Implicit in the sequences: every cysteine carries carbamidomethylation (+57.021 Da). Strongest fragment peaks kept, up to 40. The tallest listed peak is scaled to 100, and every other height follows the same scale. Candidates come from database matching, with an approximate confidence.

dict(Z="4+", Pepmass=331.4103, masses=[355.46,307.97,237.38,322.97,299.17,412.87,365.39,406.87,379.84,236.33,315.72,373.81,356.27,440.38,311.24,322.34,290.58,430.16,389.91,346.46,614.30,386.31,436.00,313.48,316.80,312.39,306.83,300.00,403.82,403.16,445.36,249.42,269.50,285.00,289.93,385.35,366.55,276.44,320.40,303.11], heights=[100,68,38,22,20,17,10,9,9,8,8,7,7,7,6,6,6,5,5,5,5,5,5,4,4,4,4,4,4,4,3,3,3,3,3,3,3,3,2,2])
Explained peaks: 440.38: y3 +QHR, 355.46: y6++ +PDG, 237.38: y6+++, 412.87: y7++ +D, 365.39: y9+++ +RL, 386.31: b3 +DNR, 614.30: b5 +LD, 307.97: b5++
Leading candidate: DNRLDPDGQHR (99%)
Mods: none | Precursor error: -0.2 ppm | Share of listed intensity explained: 57% | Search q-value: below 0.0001 | Neutral mass: 1321.612 Da

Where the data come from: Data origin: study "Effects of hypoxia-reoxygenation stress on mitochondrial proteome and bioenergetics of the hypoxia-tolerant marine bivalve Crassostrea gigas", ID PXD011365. Sample from Magallana gigas. Conditions of this sample: material: gill mitochondria; extract: phosphoprotein-enriched mitochondrial proteins. Protein cleavage by trypsin. Fragment m/z values are accurate only to about 0.5.